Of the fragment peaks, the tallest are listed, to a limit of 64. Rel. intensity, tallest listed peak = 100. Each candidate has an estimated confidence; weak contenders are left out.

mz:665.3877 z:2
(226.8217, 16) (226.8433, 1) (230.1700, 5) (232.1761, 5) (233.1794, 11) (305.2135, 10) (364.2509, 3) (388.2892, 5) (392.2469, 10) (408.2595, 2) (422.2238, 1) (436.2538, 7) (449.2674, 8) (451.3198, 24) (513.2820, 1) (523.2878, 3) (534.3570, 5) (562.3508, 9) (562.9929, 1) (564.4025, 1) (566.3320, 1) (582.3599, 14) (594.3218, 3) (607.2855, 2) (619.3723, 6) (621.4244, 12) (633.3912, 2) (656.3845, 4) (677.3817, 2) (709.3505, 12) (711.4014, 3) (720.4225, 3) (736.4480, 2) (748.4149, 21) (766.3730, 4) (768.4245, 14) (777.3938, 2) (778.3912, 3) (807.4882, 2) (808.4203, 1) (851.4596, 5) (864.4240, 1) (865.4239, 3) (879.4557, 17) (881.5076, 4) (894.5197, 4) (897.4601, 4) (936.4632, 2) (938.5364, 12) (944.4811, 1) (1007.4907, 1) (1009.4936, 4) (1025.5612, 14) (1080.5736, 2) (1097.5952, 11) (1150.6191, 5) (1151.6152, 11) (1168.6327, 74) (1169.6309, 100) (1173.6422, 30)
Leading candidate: (tmtpro)-SGLGEMK(tmtpro)
How sure: 98%
Monoisotopic mass: 1328.7619 Da
Error: -0.8 ppm
Explained intensity: 32%
Cleavages seen: 6 of 6
Neutral mass: 1328.761 Da
Peak assignments: 305.2135 is intact tag, 364.2509 is a(1), 392.2469 is b(1), 449.2674 is b(2), 451.3198 is y(1), 534.3570 is a(3), 562.3508 is b(3), 582.3599 is y(2), 619.3723 is b(4), 656.3845 is precursor-H2O++, 711.4014 is y(3), 720.4225 is a(5), 748.4149 is b(5), 768.4245 is y(4), 851.4596 is a(6), 879.4557 is b(6), 881.5076 is y(5), 938.5364 is y(6)

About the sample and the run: Digestion enzyme: trypsin. The mass spectrometer used for acquisition was Orbitrap Fusion Lumos.